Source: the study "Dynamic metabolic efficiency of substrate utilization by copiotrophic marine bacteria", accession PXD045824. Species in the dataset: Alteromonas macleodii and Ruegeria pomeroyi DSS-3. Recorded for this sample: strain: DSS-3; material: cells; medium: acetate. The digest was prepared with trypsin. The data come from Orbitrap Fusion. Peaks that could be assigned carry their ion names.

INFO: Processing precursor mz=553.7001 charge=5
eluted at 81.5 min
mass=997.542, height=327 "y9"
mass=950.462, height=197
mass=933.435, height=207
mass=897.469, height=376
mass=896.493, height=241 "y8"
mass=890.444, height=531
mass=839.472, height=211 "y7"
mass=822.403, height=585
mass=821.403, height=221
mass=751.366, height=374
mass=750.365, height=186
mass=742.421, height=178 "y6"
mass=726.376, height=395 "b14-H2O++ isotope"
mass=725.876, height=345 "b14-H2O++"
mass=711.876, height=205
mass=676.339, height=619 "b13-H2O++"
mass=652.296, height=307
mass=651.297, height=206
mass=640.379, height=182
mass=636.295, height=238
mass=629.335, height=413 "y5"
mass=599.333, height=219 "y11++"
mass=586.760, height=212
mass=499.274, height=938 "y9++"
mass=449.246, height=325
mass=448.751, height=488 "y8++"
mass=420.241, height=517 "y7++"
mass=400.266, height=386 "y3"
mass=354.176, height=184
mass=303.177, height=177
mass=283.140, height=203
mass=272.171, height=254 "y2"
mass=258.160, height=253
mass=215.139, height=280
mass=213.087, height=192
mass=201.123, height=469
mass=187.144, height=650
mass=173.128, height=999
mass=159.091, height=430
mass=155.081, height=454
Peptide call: EALVGVHQVHSPDVVTVTGPLNDKPR [90%]
Modifications: none | Precursor error: -1.0 ppm | Bond coverage: 8 of 25 | Protein: Purine nucleoside phosphorylase (SPO0906, Q5LUZ6) | Protein positions: 62-87